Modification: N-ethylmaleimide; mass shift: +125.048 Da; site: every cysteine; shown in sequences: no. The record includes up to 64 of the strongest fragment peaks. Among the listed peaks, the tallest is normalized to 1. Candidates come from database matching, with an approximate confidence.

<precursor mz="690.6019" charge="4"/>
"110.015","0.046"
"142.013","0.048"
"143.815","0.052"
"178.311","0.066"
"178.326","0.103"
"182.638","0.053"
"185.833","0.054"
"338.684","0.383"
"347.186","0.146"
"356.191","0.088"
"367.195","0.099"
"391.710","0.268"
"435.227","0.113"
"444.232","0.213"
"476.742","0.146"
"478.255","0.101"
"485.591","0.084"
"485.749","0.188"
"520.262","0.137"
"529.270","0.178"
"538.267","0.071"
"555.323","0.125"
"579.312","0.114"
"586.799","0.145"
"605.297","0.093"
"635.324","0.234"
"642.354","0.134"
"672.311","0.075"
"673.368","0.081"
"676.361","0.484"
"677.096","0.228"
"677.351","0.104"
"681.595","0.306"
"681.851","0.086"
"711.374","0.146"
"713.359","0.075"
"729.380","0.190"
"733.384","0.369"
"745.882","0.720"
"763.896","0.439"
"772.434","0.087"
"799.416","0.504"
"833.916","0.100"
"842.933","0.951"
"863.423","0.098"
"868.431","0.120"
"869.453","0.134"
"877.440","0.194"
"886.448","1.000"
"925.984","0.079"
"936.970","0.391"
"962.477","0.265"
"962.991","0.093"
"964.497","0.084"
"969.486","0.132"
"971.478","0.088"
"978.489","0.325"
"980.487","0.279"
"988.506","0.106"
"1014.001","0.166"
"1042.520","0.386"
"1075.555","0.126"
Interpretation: RPSTLSSASTSSATRPPPSSAGPTTTTR (prob. 99%)
Calculated mass: 2758.3846 Da
Cleavages seen: 18 of 27
From protein: BY PROTMAP: gi|647401328|emb|CDR47500.1| RHTO0S14e04324g1_1 [Rhodosporidium toruloides] (FGENESH: predicted gene_2.675, A0A0K3CAS6)
Species: Rhodotorula toruloides
Precursor neutral mass: 2758.378 Da
Residues whose order the peaks leave open: P2-L5, T14-R15, S19-A21, T25-R28
Annotated peaks:
"110.015","0.046" "none"
"142.013","0.048" "none"
"143.815","0.052" "none"
"178.311","0.066" "none"
"178.326","0.103" "none"
"182.638","0.053" "none"
"185.833","0.054" "none"
"338.684","0.383" "y6^2"
"347.186","0.146" "none"
"356.191","0.088" "b7-H2O^2"
"367.195","0.099" "y7^2"
"391.710","0.268" "b8-H2O^2"
"435.227","0.113" "b9-H2O^2"
"444.232","0.213" "b9^2"
"476.742","0.146" "none"
"478.255","0.101" "y4"
"485.591","0.084" "none"
"485.749","0.188" "b10-H2O^2"
"520.262","0.137" "none"
"529.270","0.178" "b11-H2O^2"
"538.267","0.071" "b11^2"
"555.323","0.125" "b5"
"579.312","0.114" "y5"
"586.799","0.145" "y12^2"
"605.297","0.093" "none"
"635.324","0.234" "y13^2"
"642.354","0.134" "b6"
"672.311","0.075" "none"
"673.368","0.081" "none"
"676.361","0.484" "y6"
"677.096","0.228" "none"
"677.351","0.104" "none"
"681.595","0.306" "none"
"681.851","0.086" "none"
"711.374","0.146" "b7-H2O"
"713.359","0.075" "none"
"729.380","0.190" "b7"
"733.384","0.369" "y7"
"745.882","0.720" "b15^2"
"763.896","0.439" "y15^2"
"772.434","0.087" "none"
"799.416","0.504" "y16^2"
"833.916","0.100" "b17-H2O^2"
"842.933","0.951" "b17^2"
"863.423","0.098" "none"
"868.431","0.120" "y27^3"
"869.453","0.134" "b9-H2O"
"877.440","0.194" "y18-H2O^2"
"886.448","1.000" "y18^2"
"925.984","0.079" "b19-H2O^2"
"936.970","0.391" "y19^2"
"962.477","0.265" "none"
"962.991","0.093" "none"
"964.497","0.084" "none"
"969.486","0.132" "b20-H2O^2"
"971.478","0.088" "b10-NH3"
"978.489","0.325" "y10"
"980.487","0.279" "y20^2"
"988.506","0.106" "b10"
"1014.001","0.166" "b21^2"
"1042.520","0.386" "b22^2"
"1075.555","0.126" "none"

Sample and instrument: Organisms in this study: Yarrowia lipolytica and Rhodotorula toruloides. Sample details: strain: IFO0880; material: cells; method: label-free data-dependent acquisition, Orbitrap Fusion Lumos. Protease used: trypsin. Peptides were fragmented with HCD.